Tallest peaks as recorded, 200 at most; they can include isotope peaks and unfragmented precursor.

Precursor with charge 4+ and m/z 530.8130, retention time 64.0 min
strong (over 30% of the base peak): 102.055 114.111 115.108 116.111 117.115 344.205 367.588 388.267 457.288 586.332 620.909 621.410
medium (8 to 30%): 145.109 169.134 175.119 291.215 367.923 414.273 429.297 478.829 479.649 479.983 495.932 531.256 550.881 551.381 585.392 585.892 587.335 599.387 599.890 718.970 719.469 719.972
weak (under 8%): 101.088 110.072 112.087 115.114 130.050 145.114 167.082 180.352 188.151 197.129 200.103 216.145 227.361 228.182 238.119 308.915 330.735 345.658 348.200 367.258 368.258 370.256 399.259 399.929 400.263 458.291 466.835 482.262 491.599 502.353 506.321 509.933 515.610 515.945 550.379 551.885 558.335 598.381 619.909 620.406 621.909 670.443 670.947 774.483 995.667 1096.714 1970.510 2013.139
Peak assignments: imm(E) = 102.055, reporter ion = 114.111, reporter ion = 115.108, reporter ion = 115.114, reporter ion = 116.111, reporter ion = 117.115, tag ion = 145.109, internal PV-CO = 169.134, a1 = 188.151, internal PV = 197.129, b1 = 216.145, y1 = 291.215, y3²⁺ = 330.735, b2 = 344.205, y6³⁺ = 367.588, y6³⁺+i = 367.923, y6³⁺+2i = 368.258, y2-H2O = 370.256, y2 = 388.267, a3 = 429.297, b3 = 457.288, b3+i = 458.291, y4²⁺ = 466.835, y5²⁺ = 502.353, prec-H3PO4⁴⁺ = 506.321, y6²⁺ = 550.881, y6²⁺+i = 551.381, y6²⁺+2i = 551.885, a4 = 558.335, y7-H3PO4²⁺ = 585.392, y7-H3PO4²⁺+i = 585.892, b4 = 586.332, b4+i = 587.335, y8-H3PO4²⁺ = 620.909, y8-H3PO4²⁺+i = 621.410, y8-H3PO4²⁺+2i = 621.909, y9-H3PO4²⁺ = 670.443, y9-H3PO4²⁺+i = 670.947, y10-H3PO4²⁺ = 718.970, y10-H3PO4²⁺+i = 719.469, y10-H3PO4²⁺+2i = 719.972
Candidate sequences:
- [iTRAQ4plex]-AQLEPVAS[Phospho]PAK[iTRAQ4plex]K[iTRAQ4plex]PK[iTRAQ4plex], 0.99
Formula: C82[13C]12H163N22[15N]4O26P
Matched intensity: 80%
Source protein: Plectin (Plec, Q9QXS1)
Residues: 1436-1449
Observed mass: 2119.223 Da

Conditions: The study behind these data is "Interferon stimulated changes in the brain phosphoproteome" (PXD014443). The specimen is from Mus musculus. Sample details: material: primary astrocytes; extract: singly phosphorylated peptides; fraction: 2. Digestion protease: trypsin. Spectrometer: Q Exactive.